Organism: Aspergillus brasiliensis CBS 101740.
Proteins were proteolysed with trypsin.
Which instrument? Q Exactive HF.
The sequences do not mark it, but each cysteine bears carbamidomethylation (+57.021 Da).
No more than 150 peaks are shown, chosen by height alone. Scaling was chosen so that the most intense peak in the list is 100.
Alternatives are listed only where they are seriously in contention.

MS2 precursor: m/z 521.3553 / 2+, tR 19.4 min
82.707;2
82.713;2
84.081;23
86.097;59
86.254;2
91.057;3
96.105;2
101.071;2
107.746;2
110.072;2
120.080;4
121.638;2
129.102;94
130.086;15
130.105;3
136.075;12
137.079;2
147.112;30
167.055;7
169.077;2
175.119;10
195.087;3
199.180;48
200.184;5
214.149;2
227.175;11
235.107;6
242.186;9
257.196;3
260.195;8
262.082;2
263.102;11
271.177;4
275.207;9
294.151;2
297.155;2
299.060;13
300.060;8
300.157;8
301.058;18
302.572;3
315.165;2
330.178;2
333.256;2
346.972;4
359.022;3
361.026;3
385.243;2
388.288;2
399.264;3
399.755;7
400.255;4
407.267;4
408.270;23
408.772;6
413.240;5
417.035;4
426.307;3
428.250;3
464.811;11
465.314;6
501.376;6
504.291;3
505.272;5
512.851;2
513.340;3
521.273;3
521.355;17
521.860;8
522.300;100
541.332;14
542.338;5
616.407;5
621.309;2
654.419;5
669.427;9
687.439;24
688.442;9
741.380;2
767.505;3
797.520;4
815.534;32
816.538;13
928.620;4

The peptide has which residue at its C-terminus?
Lysine (K).

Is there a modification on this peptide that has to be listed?
Nope.

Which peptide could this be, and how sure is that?
1) LLKADLLKK: 99%

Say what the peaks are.
147.112 y1
275.207 y2
388.288 y3
501.376 y4
616.407 y5
687.439 y6
815.534 y7
408.270 y7²⁺
928.620 y8
464.811 y8²⁺
227.175 b2
426.307 b4
541.332 b5
654.419 b6
767.505 b7
129.102 y1-H2O
130.086 y1-NH3
257.196 y2-H2O
669.427 y6-H2O
797.520 y7-H2O
399.264 y7-H2O²⁺
399.755 y7-NH3²⁺
199.180 a2
513.340 a5
521.355 parent²⁺
242.186 int(LK)
300.157 int(ADL)
315.165 int(KAD)
413.240 int(ADLL)
428.250 int(LKAD)
84.081 imm(K-NH3)
86.097 imm(L/I)
130.105 y1-H2O M+1
200.184 a2 M+1
400.255 y7-NH3²⁺ M+1
408.772 y7²⁺ M+1
465.314 y8²⁺ M+1
521.860 parent²⁺ M+1
542.338 b5 M+1
688.442 y6 M+1
816.538 y7 M+1

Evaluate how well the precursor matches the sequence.
The theoretical value, m/z 521.3552, yields a relative error of +0.3 ppm.

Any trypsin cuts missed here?
2 left uncut: after K3 and K8.

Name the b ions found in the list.
b2, b4, b5, b6 and b7.

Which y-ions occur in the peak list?
y1, y2, y3, y4, y5, y6, y7 and y8.